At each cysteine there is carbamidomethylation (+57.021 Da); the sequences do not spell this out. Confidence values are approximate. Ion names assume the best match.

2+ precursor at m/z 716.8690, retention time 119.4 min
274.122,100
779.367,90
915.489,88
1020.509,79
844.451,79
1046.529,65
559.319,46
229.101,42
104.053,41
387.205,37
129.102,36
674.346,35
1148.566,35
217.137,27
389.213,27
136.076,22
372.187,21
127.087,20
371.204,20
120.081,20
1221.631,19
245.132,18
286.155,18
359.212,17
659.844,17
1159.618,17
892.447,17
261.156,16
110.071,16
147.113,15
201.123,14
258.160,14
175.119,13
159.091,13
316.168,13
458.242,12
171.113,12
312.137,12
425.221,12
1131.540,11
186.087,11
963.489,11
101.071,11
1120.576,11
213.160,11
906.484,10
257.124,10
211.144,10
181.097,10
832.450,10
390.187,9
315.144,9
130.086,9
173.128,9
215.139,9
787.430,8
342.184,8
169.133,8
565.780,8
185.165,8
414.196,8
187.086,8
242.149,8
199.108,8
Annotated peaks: 147.113 y1 +K, 261.156 y2 +N, 389.213 y3 +Q, 559.319 y5 +GI, 674.346 y6 +D, 787.430 y7 +L, 844.451 y8 +G, 915.489 y9 +A, 1046.529 y10 +M, 1159.618 y11 +L, 274.122 b3 +AAM, 387.205 b4 +L, 129.102 y1-H2O, 130.086 y1-NH3, 371.204 y3-H2O, 372.187 y3-NH3, 359.212 a4, 171.113 int GL, 217.137 int ML-CO, 242.149 int IQ, 245.132 int ML, 316.168 int AML, 414.196 int DGIQ, 101.071 immonium Q, 104.053 immonium M
Suggested sequence: AAMLMAGLDGIQNK
Probability correct: 99%
Runners-up: n/a
Monoisotopic mass: 1431.7214 Da; Matched intensity: 54%; Bond coverage: 10 of 13; Neutral mass: 1431.723 Da; Order taken from the database: A1-M3, G10-I11

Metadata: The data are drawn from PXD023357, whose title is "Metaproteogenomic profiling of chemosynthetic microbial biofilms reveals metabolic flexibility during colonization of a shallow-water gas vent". Recorded for this sample: organism: microbial mat metagenome (Epsilon- and Gammaproteobacteria); material: filamentous microbial biofilm; setting: shallow-water marine gas vent, about 3 m depth; extract: total protein, Laemmli buffer and urea, in-gel trypsin digest; method: label-free nanoLC-MS/MS, C18, Q Exactive HF, data-dependent acquisition. Proteins were cut into peptides with trypsin.